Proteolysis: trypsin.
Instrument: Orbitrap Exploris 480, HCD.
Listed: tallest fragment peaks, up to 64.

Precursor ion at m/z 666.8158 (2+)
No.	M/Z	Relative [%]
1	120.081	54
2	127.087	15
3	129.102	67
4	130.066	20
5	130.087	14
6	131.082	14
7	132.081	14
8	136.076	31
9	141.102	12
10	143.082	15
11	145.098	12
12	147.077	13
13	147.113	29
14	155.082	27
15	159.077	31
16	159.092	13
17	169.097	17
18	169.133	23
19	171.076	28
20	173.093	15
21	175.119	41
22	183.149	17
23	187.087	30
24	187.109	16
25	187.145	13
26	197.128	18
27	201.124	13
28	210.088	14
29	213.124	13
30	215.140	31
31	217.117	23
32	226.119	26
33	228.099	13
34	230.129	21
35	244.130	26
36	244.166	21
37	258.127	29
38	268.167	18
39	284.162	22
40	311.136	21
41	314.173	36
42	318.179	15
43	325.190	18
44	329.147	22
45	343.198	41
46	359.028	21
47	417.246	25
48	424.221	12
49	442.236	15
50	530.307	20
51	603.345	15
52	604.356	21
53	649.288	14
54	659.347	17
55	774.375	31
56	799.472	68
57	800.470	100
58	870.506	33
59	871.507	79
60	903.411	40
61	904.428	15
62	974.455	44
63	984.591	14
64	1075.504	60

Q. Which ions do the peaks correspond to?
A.
ion	m/z
imm. W	159.092
y1	175.119
a2	230.129
b2	258.127
y6	530.307
y7	659.347
y8	774.375
y9	903.411
y10	974.455
y11	1075.504

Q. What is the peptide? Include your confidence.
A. AWTAEDEAAAAAR
Certainty: 0.99
Alternatives: none found

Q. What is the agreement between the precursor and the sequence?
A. m/z calculated: 666.8126. Resulting error: +4.8 ppm.

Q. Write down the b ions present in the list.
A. b2.

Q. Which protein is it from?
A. tRNA (adenine(58)-N(1))-methyltransferase catalytic subunit TRM61 (TRM61, A0ABP0CIT0, Sporothrix eucalyptigena), residues 474 to 486.

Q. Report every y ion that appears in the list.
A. y1, y6, y7, y8, y9, y10 and y11.